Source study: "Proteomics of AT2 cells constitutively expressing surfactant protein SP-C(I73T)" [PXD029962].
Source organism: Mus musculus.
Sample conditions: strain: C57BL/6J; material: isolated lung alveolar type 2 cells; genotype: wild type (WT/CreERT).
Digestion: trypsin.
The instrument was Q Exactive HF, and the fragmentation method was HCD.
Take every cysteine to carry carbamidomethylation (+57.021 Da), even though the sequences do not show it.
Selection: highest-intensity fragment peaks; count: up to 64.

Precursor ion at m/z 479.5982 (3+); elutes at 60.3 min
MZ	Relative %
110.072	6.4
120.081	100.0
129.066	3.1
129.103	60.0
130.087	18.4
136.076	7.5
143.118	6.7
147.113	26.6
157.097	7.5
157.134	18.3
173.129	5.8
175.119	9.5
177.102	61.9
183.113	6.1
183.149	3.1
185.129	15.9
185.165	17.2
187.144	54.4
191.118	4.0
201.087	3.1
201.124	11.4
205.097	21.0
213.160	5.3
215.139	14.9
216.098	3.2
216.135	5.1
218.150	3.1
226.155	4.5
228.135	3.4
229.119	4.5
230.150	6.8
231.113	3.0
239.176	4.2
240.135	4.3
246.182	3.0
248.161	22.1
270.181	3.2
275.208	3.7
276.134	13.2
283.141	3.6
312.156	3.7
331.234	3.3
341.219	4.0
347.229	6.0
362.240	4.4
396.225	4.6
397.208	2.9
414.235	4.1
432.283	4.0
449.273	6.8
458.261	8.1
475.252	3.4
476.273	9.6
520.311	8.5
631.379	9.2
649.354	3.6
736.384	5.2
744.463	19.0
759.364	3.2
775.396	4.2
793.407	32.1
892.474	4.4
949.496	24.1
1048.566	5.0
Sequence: GFALVGVGSEASSKK
Certainty: 0.99
Alternatives: none close
Modifications: none; Theoretical neutral mass: 1435.7671 Da; Matched intensity: 64%; Cleavages seen: 13 of 14; Protein: Cleavage and polyadenylation specificity factor subunit 6 (Cpsf6, Q6NVF9); Neutral mass: 1435.773 Da; Residues the ladder does not order: G1-F2
Interpreted peaks: 147.113 = y1, 275.208 = y2, 362.240 = y3, 449.273 = y4, 520.311 = y5, 649.354 = y6, 736.384 = y7, 793.407 = y8, 397.208 = y8^2, 892.474 = y9, 949.496 = y10, 475.252 = y10^2, 1048.566 = y11, 205.097 = b2, 276.134 = b3, 129.103 = y1-H2O, 130.087 = y1-NH3, 216.135 = y4-H2O^2, 775.396 = y8-H2O, 177.102 = a2, 157.097 = internal VG, 157.134 = internal AL-CO, 185.129 = internal AL, 185.165 = internal LV-CO, 201.087 = internal EA, 213.160 = internal LV, 270.181 = internal LVG, 341.219 = internal ALVG, 120.081 = Imm-F
Further peaks fit a co-eluting peptide: TLLAQTLAK (2+), giving 215.139 = b2, 218.150 = y2, 331.234 = y3, 432.283 = y4, 631.379 = y6, 744.463 = y7